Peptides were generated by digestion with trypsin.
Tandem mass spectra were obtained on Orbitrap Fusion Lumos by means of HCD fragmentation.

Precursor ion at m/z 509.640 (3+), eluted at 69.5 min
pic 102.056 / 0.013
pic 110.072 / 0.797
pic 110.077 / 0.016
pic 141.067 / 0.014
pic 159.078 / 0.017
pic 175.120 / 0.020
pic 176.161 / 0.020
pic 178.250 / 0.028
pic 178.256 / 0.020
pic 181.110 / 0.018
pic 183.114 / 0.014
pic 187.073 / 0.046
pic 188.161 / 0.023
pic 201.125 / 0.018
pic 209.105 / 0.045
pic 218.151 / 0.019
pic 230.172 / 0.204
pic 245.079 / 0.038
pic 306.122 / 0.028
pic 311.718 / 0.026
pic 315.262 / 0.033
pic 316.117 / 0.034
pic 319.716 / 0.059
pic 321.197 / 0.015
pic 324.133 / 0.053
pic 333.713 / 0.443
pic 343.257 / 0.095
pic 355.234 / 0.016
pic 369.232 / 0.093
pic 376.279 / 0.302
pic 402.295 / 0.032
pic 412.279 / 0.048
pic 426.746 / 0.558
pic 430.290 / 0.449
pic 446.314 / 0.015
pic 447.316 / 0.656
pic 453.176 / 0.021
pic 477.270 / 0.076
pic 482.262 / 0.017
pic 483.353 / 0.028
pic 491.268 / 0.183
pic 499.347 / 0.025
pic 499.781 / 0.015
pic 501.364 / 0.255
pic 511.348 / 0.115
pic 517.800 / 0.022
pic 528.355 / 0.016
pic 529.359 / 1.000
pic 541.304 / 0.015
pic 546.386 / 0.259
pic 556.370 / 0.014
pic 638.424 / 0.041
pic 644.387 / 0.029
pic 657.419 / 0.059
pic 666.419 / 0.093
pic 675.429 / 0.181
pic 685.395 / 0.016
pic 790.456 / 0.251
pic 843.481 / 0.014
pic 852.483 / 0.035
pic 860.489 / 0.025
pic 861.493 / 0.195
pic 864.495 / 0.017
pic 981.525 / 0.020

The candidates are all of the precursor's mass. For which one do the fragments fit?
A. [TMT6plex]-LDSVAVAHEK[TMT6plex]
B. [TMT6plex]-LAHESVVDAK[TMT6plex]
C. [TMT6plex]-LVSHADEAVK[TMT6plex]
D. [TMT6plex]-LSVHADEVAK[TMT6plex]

It is D, [TMT6plex]-LSVHADEVAK[TMT6plex].

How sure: 99%
Peak annotations: 102.06 -> imm E, 110.07 -> imm H, 159.08 -> internal AD-CO, 181.11 -> internal HA-CO, 187.07 -> internal AD, 209.11 -> internal HA, 230.17 -> intact tag, 245.08 -> internal DE, 315.26 -> a1, 316.12 -> internal ADE, 324.13 -> internal HAD, 333.71 -> b4^2, 343.26 -> b1, 369.23 -> b5^2, 376.28 -> y1, 402.30 -> a2, 412.28 -> b2-H2O, 426.75 -> b6^2, 430.29 -> b2, 447.32 -> y2, 453.18 -> internal HADE, 482.26 -> b7-H2O^2, 491.27 -> b7^2, 499.78 -> y7^2, 501.36 -> a3, 511.35 -> b3-H2O, 529.36 -> b3, 546.39 -> y3, 638.42 -> a4, 657.42 -> y4-H2O, 666.42 -> b4, 675.43 -> y4, 790.46 -> y5, 843.48 -> y6-H2O, 852.48 -> b6, 861.49 -> y6, 981.53 -> b7